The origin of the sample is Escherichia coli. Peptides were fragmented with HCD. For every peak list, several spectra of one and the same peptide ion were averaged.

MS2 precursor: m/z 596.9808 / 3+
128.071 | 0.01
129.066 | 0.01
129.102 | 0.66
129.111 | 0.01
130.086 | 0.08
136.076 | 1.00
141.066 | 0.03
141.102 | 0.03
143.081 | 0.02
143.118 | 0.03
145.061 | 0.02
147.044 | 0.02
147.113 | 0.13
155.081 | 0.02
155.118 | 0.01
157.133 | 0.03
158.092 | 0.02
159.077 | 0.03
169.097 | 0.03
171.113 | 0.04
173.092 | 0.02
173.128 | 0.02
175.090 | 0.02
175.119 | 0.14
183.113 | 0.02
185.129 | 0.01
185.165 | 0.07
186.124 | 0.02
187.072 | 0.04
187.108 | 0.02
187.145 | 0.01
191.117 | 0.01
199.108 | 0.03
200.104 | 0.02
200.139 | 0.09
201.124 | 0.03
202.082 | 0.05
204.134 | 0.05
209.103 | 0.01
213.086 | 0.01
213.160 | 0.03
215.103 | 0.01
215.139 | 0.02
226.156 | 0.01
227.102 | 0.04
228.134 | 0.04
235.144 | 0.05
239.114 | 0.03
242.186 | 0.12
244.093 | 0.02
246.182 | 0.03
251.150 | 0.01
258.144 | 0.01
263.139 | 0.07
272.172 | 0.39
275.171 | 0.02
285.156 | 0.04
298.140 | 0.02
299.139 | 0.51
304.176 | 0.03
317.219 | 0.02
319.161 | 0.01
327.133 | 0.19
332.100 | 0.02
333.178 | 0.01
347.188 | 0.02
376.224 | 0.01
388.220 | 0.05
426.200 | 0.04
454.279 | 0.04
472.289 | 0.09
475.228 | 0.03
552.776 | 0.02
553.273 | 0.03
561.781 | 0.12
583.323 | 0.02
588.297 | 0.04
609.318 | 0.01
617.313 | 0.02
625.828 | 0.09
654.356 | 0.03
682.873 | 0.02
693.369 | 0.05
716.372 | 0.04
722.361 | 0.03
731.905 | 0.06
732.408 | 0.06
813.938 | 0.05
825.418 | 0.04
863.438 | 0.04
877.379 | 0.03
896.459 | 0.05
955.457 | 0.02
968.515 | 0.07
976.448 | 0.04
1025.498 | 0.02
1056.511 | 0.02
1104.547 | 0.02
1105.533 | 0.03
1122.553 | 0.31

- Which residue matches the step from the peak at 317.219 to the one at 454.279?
  Gap of 137.060 observed, consistent with residue mass 137.059 for histidine (H).

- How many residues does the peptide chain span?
  16 amino acid residues.

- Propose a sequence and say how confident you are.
  YYVLKPEAGNAEHAVK
Estimated probability: 99%

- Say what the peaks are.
  147.113 -> y(1) +K | 246.182 -> y(2) +V | 317.219 -> y(3) +A | 454.279 -> y(4) +H | 583.323 -> y(5) +E | 654.356 -> y(6) +A | 825.418 -> y(8) +GN | 896.459 -> y(9) +A | 1025.498 -> y(10) +E | 1122.553 -> y(11) +P | 561.781 -> y(11)(2+) | 625.828 -> y(12)(2+) +K | 731.905 -> y(14)(2+) +VL | 327.133 -> b(2) +YY | 426.200 -> b(3) +V | 129.102 -> y(1)-H2O | 130.086 -> y(1)-NH3 | 1104.547 -> y(11)-H2O | 1105.533 -> y(11)-NH3 | 552.776 -> y(11)-H2O(2+) | 553.273 -> y(11)-NH3(2+) | 617.313 -> y(12)-NH3(2+) | 299.139 -> a(2) | 129.066 -> internal AG | 143.118 -> internal AV-CO | 171.113 -> internal AV | 185.165 -> internal VL-CO | 199.108 -> internal PE-CO | 209.103 -> internal HA | 213.160 -> internal VL | 226.156 -> internal KP | 227.102 -> internal PE | 235.144 -> internal YV-CO | 242.186 -> internal LK | 263.139 -> internal YV | 298.140 -> internal PEA | 376.224 -> internal YVL | 136.076 -> immonium Y | 732.408 -> y(14)(2+) isotope

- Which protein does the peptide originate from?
  Phosphoglucomutase (pgm, P36938), residues 26 to 41.

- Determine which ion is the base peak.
  m/z 136.076 corresponds to immonium Y, i.e. the immonium ion of tyrosine.

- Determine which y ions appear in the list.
  y1, y2, y3, y4, y5, y6, y8, y9, y10, y11, y12 and y14.